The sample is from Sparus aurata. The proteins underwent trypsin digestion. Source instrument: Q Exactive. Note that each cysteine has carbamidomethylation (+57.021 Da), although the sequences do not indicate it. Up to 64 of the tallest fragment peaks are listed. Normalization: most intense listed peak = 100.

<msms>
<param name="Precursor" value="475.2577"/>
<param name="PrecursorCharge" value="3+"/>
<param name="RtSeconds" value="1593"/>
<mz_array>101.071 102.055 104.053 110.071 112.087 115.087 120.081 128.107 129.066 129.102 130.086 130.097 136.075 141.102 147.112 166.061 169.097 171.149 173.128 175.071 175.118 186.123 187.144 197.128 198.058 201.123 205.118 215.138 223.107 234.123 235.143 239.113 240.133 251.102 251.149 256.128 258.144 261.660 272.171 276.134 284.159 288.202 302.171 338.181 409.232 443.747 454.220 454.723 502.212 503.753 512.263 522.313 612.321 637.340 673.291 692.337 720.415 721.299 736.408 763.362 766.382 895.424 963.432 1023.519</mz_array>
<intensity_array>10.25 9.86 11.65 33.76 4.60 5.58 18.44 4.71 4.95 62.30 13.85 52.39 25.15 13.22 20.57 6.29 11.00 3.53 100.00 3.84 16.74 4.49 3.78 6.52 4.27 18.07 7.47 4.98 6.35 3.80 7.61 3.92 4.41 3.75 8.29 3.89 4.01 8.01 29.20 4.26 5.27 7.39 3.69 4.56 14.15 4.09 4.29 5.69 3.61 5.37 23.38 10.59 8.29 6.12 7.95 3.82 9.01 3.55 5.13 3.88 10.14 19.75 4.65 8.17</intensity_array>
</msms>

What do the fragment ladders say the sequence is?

A neutral mass of 1422.751 Da follows from the precursor at m/z 475.2577 with charge 3+.

y-ion series, C-terminus onward, starting at 19.018 (water plus a proton):
y1 175.118: +156.100 = R
y2 272.171: +97.053 = P
y3 409.232: +137.061 = H
y4 522.313: +113.081 = L/I
y5 637.340: +115.027 = D
y6 766.382: +129.042 = E
y7 895.424: +129.042 = E
y8 1023.519: +128.095 = K
Spacing between the final y ion and MH+: 400.24 = a gap, not read here

b ladder, starting at 1.007 for a proton, read from the N-terminus:
b2 201.123: +200.116 = a gap, perhaps L/I + S, or T + V
b3 302.171: +101.048 = T

Joining the ladders at b 302.171 and y 1023.519: 99.08 = V

Result: (200.116 Da)TVKEEDLHPR, incomplete where a mass is shown. L = Leu or Ile.

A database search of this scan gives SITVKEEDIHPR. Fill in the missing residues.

Gap 200.116 -> SI (200.116)
Total: 1422.747 Da calculated, 1422.751 Da from the precursor.

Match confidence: 0.95
Annotated peaks: 175.118 [y1], 272.171 [y2], 409.232 [y3], 205.118 [y3(2+)], 522.313 [y4], 261.660 [y4(2+)], 637.340 [y5], 766.382 [y6], 895.424 [y7], 1023.519 [y8], 512.263 [y8(2+)], 612.321 [y10(2+)], 201.123 [b2], 302.171 [b3], 503.753 [y8-NH3(2+)], 284.159 [b3-H2O], 173.128 [a2], 187.144 [int. IT-CO], 197.128 [int. IT-H2O], 215.138 [int. IT], 240.133 [int. KE-H2O], 251.149 [int. IH], 258.144 [int. KE], 502.212 [int. KEED], 102.055 [Imm-E], 110.071 [Imm-H], 112.087 [Imm-R-NH3]